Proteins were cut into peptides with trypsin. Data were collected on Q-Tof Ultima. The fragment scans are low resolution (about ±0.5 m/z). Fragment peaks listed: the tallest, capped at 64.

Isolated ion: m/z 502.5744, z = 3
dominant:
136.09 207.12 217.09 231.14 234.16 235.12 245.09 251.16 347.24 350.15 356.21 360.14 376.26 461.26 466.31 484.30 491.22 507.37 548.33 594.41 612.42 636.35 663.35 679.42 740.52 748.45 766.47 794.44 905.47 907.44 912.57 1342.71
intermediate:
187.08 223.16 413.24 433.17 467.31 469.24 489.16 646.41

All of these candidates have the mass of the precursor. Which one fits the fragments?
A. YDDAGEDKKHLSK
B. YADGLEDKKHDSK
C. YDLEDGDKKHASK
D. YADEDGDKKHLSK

D - YADEDGDKKHLSK. b and y ions matched: 8 for A, 5 for B, 4 for C and 12 for D.

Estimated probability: 99%
Assignments:
mz,ion
234.16,y(2)
347.24,y(3)
484.30,y(4)
612.42,y(5)
740.52,y(6)
912.57,y(8)
636.35,y(11)^2
1342.71,y(12)
350.15,b(3)
207.12,a(2)
136.09,immonium Y